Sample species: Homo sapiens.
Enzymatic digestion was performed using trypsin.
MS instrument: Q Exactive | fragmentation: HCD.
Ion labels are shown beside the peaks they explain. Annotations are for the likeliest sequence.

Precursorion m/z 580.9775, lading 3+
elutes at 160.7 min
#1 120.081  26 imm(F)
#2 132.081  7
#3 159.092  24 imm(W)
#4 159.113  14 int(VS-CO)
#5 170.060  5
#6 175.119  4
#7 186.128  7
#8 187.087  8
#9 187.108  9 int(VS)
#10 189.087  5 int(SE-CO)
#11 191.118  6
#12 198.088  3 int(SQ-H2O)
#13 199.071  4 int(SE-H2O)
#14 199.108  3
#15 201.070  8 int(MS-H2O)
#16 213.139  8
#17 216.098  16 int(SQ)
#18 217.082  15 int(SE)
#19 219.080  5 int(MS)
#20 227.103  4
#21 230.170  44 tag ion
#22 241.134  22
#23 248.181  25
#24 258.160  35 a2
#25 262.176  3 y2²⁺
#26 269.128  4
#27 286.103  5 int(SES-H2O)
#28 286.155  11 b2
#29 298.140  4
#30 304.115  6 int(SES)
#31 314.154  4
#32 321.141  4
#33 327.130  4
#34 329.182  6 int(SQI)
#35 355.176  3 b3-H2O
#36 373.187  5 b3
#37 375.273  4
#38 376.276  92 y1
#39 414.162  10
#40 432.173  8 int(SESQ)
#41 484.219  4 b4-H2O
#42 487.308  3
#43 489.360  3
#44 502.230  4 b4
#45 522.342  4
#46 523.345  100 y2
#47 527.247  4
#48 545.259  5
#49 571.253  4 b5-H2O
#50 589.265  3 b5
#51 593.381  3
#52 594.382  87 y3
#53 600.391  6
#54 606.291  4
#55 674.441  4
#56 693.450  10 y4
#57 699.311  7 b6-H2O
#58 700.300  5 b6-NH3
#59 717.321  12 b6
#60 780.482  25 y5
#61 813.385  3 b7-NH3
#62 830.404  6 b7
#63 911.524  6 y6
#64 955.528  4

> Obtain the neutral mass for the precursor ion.
1739.911 Da, from (m/z − 1.00728) × 3.

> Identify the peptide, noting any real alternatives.
WVSESQIMSVAFK(+229.16) [99%]

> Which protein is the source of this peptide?
Macrophage mannose receptor 1 (MRC1, P22897), residues 60 to 72.

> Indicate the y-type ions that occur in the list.
y1, y2, y3, y4, y5 and y6.

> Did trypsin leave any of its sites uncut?
Missed sites: 0.